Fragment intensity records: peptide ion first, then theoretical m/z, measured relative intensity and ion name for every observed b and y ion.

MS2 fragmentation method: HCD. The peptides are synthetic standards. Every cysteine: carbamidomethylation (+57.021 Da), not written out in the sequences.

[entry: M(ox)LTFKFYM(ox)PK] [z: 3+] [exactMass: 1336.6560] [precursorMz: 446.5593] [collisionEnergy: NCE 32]
m/z (Th)|Relative intensity|assignment
147.113|159|y1
244.166|999|y2
261.127|134|b2
277.636|23|y4 2+
319.173|40|b5 2+
351.170|104|y5 2+
362.174|48|b3
391.201|287|y3
415.217|209|y6 2+
474.238|22|b7 2+
488.752|125|y7 2+
509.243|8|b4
539.276|180|y8 2+
554.264|627|y4
595.818|54|y9 2+
637.338|381|b5
701.333|617|y5
784.406|6|b6
829.428|156|y6
947.470|7|b7
976.496|27|y7

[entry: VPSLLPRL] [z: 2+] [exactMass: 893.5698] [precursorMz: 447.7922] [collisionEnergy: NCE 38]
m/z (Th)|Relative intensity|assignment
132.102|2|y1
197.128|46|b2
249.674|2|y4 2+
284.160|15|b3
288.203|9|y2
385.256|287|y3
397.245|3|b4
398.258|84|y7 2+
498.340|278|y4
611.424|330|y5
698.456|999|y6
795.509|189|y7

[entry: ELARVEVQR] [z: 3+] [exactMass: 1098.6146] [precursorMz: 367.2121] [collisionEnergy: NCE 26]
m/z (Th)|Relative intensity|assignment
175.119|105|y1
201.627|24|y3 2+
243.134|6|b2
285.174|14|b5 2+
303.178|238|y2
315.682|4|y5 2+
393.733|343|y6 2+
402.246|486|y3
429.251|999|y7 2+
485.793|102|y8 2+
531.289|172|y4
569.341|7|b5
630.357|90|y5

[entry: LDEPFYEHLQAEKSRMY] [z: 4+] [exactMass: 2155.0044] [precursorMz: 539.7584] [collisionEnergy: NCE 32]
m/z (Th)|Relative intensity|assignment
182.081|45|y1
229.118|345|b2
342.679|22|y5 2+
358.161|43|b3
407.200|10|y6 2+
421.549|23|y10 3+
442.718|31|y7 2+
464.563|16|y11 3+
469.223|19|y3
506.748|38|y8 2+
518.917|63|y12 3+
556.255|104|y4
563.290|88|y9 2+
567.940|93|y13 3+
600.291|999|y14 3+
602.282|9|b5
615.304|9|b15 3+
631.819|209|y10 2+
672.317|7|b11 2+
681.647|22|y16 3+
684.350|81|y5
696.340|217|y11 2+
777.872|390|y12 2+
813.392|57|y6
851.406|269|y13 2+
884.429|92|y7
899.933|291|y14 2+
1012.488|63|y8
1125.572|39|y9
1262.631|14|y10

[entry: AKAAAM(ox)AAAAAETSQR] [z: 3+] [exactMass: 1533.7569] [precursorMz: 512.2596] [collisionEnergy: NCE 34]
m/z (Th)|Relative intensity|assignment
175.119|189|y1
195.608|10|y3 2+
200.139|58|b2
246.132|24|y4 2+
271.176|31|b3
280.647|352|b6 2+
303.178|98|y2
316.165|350|b7 2+
342.214|69|b4
346.172|12|y6 2+
351.684|311|b8 2+
387.202|142|b9 2+
390.210|349|y3
413.251|196|b5
422.721|61|b10 2+
491.257|995|y4
560.286|301|b6
620.300|950|y5
631.323|662|b7
691.337|999|y6
702.360|403|b8
762.374|671|y7
773.397|424|b9
833.411|703|y8
844.435|197|b10
904.448|69|y9
915.472|54|b11
975.485|51|y10
1044.514|13|b12

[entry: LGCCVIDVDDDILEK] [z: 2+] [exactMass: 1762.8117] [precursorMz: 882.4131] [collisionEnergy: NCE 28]
m/z (Th)|Relative intensity|assignment
147.113|74|y1
171.113|25|b2
276.155|111|y2
331.143|310|b3
389.239|226|y3
491.174|154|b4
502.324|130|y4
590.242|309|b5
617.350|90|y5
703.327|130|b6
717.345|26|y12 2+
732.377|113|y6
797.360|106|y13 2+
818.354|70|b7
825.871|15|y14 2+
847.404|355|y7
917.422|47|b8
946.473|259|y8
1032.449|14|b9
1061.500|862|y9
1174.584|999|y10
1262.503|41|b11
1273.652|303|y11
1375.587|19|b12
1433.683|208|y12
1650.735|16|y14

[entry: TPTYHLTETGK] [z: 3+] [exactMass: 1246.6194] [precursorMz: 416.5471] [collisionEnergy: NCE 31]
m/z (Th)|Relative intensity|assignment
147.113|258|y1
199.108|332|b2
204.134|329|y2
300.642|57|b5 2+
305.182|601|y3
324.682|26|y6 2+
357.184|94|b6 2+
393.211|999|y7 2+
434.225|220|y4
463.219|119|b4
472.230|58|b8 2+
474.743|363|y8 2+
525.267|791|y9 2+
535.272|949|y5
573.793|629|y10 2+
600.278|87|b5
648.356|774|y6
713.362|23|b6
785.415|510|y7
943.452|25|b8
948.479|223|y8
1049.526|132|y9

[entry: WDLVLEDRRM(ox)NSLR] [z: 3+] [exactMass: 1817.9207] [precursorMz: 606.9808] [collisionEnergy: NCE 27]
m/z (Th)|Relative intensity|assignment
175.119|196|y1
302.114|153|b2
415.198|171|b3
474.761|999|y7 2+
514.264|88|b8 2+
514.266|88|b4
532.275|72|y8 2+
592.315|74|b9 2+
653.338|101|y10 2+
702.872|88|y11 2+
756.393|45|b6
759.414|110|y12 2+
766.370|58|b12 2+
816.928|87|y13 2+
822.912|143|b13 2+
871.420|233|b7

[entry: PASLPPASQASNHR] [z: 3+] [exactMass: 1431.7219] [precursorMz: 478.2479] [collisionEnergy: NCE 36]
m/z (Th)|Relative intensity|assignment
169.097|418|b2
175.119|412|y1
256.129|483|b3
257.130|96|y4 2+
292.649|52|y5 2+
312.178|105|y2
369.213|632|b4
400.194|22|y7 2+
426.221|111|y3
435.712|56|y8 2+
466.266|561|b5
484.239|486|y9 2+
513.253|499|y4
532.765|999|y10 2+
584.290|750|y5
634.356|123|b7
712.349|269|y6
721.388|17|b8
799.381|605|y7
870.418|342|y8
967.470|517|y9
1064.523|158|y10

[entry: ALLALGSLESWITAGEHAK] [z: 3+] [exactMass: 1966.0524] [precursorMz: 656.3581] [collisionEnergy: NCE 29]
m/z (Th)|Relative intensity|assignment
147.113|211|y1
185.128|999|b2
298.213|403|b3
357.182|87|y7 2+
369.250|430|b4
541.273|231|y5
612.310|349|y6
614.801|92|y11 2+
713.358|598|y7
714.859|107|y13 2+
743.370|659|y14 2+
799.912|592|y15 2+
826.442|472|y8
835.431|558|y16 2+
891.973|399|y17 2+
1099.553|186|y10
1228.596|126|y11

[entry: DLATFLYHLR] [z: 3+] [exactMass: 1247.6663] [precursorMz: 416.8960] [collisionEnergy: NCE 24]
m/z (Th)|Relative intensity|assignment
175.119|229|y1
229.118|356|b2
288.203|141|y2
351.208|151|y5 2+
424.742|451|y6 2+
425.262|302|y3
475.266|505|y7 2+
510.785|785|y8 2+
588.325|999|y4
701.409|703|y5
848.478|382|y6

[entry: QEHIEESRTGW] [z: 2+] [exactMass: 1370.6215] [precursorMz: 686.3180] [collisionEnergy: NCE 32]
m/z (Th)|Relative intensity|assignment
205.097|71|y1
258.108|43|b2
262.119|35|y2
395.167|260|b3
519.267|28|y4
555.762|27|b9 2+
557.767|529|y9 2+
584.273|54|b10 2+
606.299|313|y5
735.342|242|y6
864.385|999|y7
977.469|730|y8
1114.528|316|y9